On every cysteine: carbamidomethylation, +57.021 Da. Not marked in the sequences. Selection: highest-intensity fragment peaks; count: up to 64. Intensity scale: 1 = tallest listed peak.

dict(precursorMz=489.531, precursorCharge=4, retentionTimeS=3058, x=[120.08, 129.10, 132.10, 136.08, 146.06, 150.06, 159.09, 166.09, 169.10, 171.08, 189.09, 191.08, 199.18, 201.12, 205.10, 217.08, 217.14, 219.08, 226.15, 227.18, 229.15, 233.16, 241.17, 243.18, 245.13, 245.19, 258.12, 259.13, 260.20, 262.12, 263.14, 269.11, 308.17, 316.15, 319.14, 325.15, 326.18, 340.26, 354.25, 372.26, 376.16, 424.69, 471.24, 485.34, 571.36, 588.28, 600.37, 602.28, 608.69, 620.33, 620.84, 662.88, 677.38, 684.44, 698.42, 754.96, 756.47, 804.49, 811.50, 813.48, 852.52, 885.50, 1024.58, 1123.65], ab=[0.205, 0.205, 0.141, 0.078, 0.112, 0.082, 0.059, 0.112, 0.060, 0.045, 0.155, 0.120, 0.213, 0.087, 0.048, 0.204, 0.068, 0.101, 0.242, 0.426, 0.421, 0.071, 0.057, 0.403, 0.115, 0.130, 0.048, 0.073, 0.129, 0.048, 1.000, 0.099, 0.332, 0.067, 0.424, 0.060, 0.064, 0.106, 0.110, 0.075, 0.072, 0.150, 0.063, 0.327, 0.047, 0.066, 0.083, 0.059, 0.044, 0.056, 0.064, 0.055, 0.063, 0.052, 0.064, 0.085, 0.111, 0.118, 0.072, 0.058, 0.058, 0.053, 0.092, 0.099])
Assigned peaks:
* 132.10 = y1 +L
* 260.20 = y2 +K
* 485.34 = y4 +PK
* 243.18 = y4^2
* 600.37 = y5 +D
* 756.47 = y7 +GV
* 885.50 = y8 +E
* 698.42 = y12^2
* 754.96 = y13^2 +I
* 804.49 = y14^2 +V
* 608.69 = y16^3 +SE
* 219.08 = b2 +MS
* 191.08 = a2
* 316.15 = internal SEV
* 354.25 = internal PKK
Suggested sequence: MSEVIRILQEGVDPKKL - 99%
PTMs: none; Molecular formula: C86H151N23O26S; Matched intensity: 23%; Protein: Trifunctional enzyme subunit alpha, mitochondrial (HADHA, P40939); Residues: 555-571; Species: Homo sapiens; Neutral mass: 1954.095 Da

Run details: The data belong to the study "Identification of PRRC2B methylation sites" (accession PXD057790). This sample is of Homo sapiens origin. The study asks whether arginines in the RG-rich regions of the human RNA-binding protein PRRC2B are methylated. HA-tagged PRRC2B was immunoprecipitated from transfected HEK 293T cells, digested with chymotrypsin and analysed by LC-MS/MS to map methylated arginines. Sample conditions: strain: HEK 293T; extract: chymotrypsin digest. Proteolysis: chymotrypsin. How were the spectra acquired? On Q Exactive, using HCD.